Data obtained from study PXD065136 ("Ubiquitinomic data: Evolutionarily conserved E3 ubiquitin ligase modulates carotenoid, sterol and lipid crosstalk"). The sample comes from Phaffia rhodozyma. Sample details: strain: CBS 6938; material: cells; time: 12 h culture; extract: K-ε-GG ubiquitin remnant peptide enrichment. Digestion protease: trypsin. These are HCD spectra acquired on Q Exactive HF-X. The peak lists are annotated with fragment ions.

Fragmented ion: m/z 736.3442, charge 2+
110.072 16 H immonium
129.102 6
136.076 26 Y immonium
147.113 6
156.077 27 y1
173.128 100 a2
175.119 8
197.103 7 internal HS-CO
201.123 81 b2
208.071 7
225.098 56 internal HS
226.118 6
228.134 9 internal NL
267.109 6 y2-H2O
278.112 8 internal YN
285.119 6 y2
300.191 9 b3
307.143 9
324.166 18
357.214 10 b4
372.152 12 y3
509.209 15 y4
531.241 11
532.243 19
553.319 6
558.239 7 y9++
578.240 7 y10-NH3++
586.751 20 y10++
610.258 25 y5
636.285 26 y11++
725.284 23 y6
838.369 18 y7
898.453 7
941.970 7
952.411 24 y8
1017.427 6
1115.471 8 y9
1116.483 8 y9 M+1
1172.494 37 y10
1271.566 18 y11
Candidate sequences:
* SIVGYNLDTHSEH (99%)
PTMs: none | Share of listed intensity explained: 84% | Bonds covered: 11 of 12 | Protein match: Mitochondrial F1F0-ATP synthase, subunit g/ATP20 (A0A0F7SHX1) | Location: 144-156 | Species: Phaffia rhodozyma | Precursor neutral mass: 1470.674 Da | Order not fixed by the main ion series: S1-I2